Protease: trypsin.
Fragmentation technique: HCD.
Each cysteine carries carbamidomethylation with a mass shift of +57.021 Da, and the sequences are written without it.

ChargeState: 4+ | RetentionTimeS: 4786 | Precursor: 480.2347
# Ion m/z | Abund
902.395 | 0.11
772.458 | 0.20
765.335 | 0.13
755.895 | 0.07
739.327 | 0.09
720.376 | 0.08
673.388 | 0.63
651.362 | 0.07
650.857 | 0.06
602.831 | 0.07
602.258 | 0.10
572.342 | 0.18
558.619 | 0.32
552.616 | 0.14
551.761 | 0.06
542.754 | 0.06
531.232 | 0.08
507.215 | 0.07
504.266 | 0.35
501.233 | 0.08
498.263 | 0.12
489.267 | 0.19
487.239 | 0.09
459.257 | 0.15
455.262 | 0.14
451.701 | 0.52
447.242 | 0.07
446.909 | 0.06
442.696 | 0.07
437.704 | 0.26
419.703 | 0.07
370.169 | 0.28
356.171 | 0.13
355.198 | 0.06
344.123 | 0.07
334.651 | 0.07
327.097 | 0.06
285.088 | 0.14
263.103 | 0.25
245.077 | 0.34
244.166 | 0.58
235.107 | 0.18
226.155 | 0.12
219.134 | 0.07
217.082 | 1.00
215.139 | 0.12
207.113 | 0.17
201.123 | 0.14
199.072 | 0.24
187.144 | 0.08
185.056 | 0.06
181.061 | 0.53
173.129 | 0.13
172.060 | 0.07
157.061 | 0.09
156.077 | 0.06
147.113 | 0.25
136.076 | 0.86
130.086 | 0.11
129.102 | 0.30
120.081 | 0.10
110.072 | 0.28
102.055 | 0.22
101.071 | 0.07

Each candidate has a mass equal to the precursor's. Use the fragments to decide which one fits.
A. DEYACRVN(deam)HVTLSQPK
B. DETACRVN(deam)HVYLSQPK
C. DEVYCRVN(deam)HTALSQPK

A, that is, DEYACRVN(deam)HVTLSQPK. Match counts for b and y ions: 12 for A, 6 for B and 7 for C.

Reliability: 99%
Ions assigned: 217.082 = a2; 136.076 = imm. Y; 673.388 = y6; 244.166 = y2; 504.266 = y13^3+; 245.077 = b2; 558.619 = y14^3+; 129.102 = y1-18; 110.072 = imm. H; 147.113 = y1; 102.055 = imm. E; 772.458 = y7; 235.107 = internal YA; 572.342 = y5; 207.113 = internal YA-28; 459.257 = y4; 455.262 = y8^2+; 201.123 = internal VT; 765.335 = b13-17^2+; 173.129 = internal VT-28; 226.155 = y2-18; 215.139 = internal TL; 130.086 = y1-17; 720.376 = y12^2+; 531.232 = internal CRVN(deam); 187.144 = internal TL-28; 755.895 = y13^2+; 101.071 = imm. Q; 355.198 = y3-17